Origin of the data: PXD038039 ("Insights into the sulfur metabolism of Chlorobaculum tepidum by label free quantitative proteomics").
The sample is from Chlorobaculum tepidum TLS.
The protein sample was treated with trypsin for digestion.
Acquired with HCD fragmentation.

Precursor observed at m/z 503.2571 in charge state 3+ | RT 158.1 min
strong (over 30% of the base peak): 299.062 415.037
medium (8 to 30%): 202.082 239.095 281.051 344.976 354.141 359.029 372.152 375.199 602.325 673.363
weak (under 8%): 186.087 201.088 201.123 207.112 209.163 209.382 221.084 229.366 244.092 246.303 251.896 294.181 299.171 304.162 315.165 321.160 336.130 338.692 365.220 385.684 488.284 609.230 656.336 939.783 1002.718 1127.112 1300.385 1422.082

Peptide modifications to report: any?
No, none.

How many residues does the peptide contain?
It contains 13 residues.

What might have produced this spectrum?
ISFMNEIANIAER
Confidence: 99%
Competing matches: none

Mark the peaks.
y2: 304.162
y3: 375.199
y4: 488.284
y5: 602.325
y6: 673.363
b2: 201.123
y6-NH3: 656.336

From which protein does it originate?
UDP-glucose 6-dehydrogenase (CT1177, Q8KD77), residues 221 to 233.